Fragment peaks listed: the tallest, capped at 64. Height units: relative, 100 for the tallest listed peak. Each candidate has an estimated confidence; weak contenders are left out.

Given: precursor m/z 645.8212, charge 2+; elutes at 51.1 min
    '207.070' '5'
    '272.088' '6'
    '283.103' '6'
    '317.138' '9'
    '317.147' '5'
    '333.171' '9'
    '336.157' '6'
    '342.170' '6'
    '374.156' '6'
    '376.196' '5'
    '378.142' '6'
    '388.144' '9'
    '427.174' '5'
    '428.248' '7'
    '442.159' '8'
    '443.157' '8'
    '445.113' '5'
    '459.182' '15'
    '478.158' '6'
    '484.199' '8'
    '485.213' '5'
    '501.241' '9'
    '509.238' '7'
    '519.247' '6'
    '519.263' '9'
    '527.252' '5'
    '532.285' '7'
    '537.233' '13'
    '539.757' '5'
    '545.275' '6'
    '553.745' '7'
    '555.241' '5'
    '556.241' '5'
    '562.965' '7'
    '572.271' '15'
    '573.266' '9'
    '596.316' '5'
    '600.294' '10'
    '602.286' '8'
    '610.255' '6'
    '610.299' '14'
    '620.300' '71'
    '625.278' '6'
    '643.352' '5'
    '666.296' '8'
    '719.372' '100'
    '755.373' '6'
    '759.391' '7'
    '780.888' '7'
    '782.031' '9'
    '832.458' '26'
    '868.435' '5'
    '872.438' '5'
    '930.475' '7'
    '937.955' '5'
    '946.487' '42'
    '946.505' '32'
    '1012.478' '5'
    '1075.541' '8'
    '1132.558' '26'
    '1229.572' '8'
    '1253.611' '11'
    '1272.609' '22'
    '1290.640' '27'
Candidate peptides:
1. ASGENLVTWADK | firm
Mods: none
Precursor mass error: +2.1 ppm
Intensity explained: 54%
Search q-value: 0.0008
Measured neutral mass: 1289.628 Da
Interpreted peaks:
  333.17 y3
  519.26 y4
  620.30 y5
  719.37 y6
  832.46 y7
  946.51 y8
  1075.54 y9
  1132.56 y10
  610.30 y11^2
  459.18 b5
  572.27 b6
  501.24 y4-H2O
  602.29 y5-H2O
  442.16 b5-NH3
  555.24 b6-NH3
  1012.48 b10-NH3
  1290.64 precursor
  388.14 SGEN internal
  428.25 NLVT internal

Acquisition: This sample is of Flavobacterium johnsoniae origin. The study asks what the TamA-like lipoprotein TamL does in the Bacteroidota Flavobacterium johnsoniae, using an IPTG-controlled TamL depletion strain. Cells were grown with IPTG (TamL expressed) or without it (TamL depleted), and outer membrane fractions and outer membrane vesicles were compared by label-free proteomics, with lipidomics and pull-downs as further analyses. Sample conditions: medium: CYE medium. Protein digestion was performed with trypsin. Instrument: timsTOF Pro.